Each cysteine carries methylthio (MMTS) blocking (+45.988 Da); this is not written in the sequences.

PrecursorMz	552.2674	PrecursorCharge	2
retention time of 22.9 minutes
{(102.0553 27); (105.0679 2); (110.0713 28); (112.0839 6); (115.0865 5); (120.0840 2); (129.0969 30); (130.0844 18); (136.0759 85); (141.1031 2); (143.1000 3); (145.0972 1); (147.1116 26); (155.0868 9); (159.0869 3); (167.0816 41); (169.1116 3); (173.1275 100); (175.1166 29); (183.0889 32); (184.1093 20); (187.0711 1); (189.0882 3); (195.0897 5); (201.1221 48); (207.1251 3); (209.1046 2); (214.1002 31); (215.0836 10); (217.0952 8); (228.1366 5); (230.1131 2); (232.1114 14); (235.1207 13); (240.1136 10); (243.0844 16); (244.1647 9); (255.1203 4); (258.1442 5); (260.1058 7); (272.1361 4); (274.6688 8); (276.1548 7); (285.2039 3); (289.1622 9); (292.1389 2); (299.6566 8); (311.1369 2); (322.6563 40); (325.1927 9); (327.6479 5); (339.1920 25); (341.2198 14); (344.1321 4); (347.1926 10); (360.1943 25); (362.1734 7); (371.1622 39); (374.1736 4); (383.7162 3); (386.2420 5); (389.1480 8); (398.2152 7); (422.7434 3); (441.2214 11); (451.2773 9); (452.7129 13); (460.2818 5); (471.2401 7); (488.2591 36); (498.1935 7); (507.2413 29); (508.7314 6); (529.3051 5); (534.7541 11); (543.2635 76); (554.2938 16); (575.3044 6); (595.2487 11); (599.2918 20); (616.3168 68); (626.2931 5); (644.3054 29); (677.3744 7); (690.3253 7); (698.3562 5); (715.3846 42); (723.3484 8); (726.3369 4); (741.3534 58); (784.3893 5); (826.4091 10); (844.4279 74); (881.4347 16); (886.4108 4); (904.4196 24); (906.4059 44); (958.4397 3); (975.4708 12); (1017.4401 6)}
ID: QMEVQQANR (confidence 0.99)
Species: Gallus gallus | Measured neutral mass: 1102.520 Da | Stretches of unproven order: none
Interpreted peaks: y1 = 175.12 | y2 = 289.16 | y3 = 360.19 | y4 = 488.26 | y5 = 616.32 | y6 = 715.38 | y7 = 844.43 | y8 = 975.47 | b2 = 260.11 | b3 = 389.15 | y2-NH3 = 272.14 | y5-NH3 = 599.29 | y6-NH3 = 698.36 | y7-H2O = 826.41 | y8-NH3 = 958.44 | b2-NH3 = 243.08 | a2 = 232.11 | p-H2O²⁺ = 543.26 | E immonium = 102.06

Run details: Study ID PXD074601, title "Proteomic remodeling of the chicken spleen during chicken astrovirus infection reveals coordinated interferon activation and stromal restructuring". The analysed material came from Gallus gallus. Experimental condition: strain: specific-pathogen-free White Leghorn; material: spleen; time: 4 days post-infection. Proteolytic enzyme: trypsin. Instrument of acquisition: Q Exactive.